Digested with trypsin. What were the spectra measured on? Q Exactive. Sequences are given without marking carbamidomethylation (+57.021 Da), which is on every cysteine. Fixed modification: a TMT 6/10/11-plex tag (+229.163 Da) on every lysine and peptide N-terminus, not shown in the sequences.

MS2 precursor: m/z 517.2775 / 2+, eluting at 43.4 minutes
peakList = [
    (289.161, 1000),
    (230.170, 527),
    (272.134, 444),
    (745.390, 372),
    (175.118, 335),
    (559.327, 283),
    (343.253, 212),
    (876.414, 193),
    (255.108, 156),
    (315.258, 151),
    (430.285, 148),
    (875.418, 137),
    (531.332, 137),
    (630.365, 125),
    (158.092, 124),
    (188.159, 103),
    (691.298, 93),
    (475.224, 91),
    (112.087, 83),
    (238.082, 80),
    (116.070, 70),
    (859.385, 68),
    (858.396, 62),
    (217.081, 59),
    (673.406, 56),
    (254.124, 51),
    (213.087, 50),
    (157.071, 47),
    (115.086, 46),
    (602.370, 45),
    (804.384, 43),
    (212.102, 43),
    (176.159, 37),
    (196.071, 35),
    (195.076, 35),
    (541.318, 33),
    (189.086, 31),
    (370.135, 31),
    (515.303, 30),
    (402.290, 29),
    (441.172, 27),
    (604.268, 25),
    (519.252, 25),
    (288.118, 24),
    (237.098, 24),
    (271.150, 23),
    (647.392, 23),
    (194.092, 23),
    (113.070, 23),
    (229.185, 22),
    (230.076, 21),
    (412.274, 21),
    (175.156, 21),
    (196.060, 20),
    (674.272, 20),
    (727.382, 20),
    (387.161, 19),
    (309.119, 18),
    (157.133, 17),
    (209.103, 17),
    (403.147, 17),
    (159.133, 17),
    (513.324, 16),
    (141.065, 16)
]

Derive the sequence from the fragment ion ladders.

The precursor is at m/z 517.2775, its charge is 2+, and its neutral mass is 1032.540 Da.

Series: y; read from: C-terminus; start: water plus a proton (19.018):
y1 175.118: +156.100 = R
y2 289.161: +114.043 = N
y? 475.224: +186.063 = a gap that could be W, or A + D, or E + G
y? 604.268: +129.044 = E
y? 691.298: +87.030 = S
Gap from the last y ion to MH+: 342.25 = L/I with the terminal +229.16

b ladder as read from the N-terminus, with a proton (1.007) as the base:
b1 343.253: +342.246 = L/I with the terminal +229.16
b2 430.285: +87.032 = S
b3 559.327: +129.042 = E
b4 630.365: +71.038 = A
b5 745.390: +115.025 = D
Step from the final b ion to the whole peptide (MH+ - H2O): 270.15 = a gap that could be N + R

The matched peptide reads LSEADNR and has a calculated mass of 1032.540 Da. Caveat: nothing in these steps tells L from I.

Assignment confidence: 99%
Fragment matches:
y2	289.161
cleaved tag	230.170
y2-NH3	272.134
b5	745.390
y1	175.118
b3	559.327
b1	343.253
a1	315.258
b2	430.285
a3	531.332
b4	630.365
y1-NH3	158.092
y6	691.298
y4	475.224
imm R-NH3	112.087
internal SE	217.081
a4	602.370
b3-H2O	541.318
internal SE-CO	189.086
a2	402.290
y5	604.268
internal SEA	288.118
y2-H2O	271.150
internal DN	230.076
b2-H2O	412.274
y6-NH3	674.272
b5-H2O	727.382
y3-NH3	387.161
internal SEAD	403.147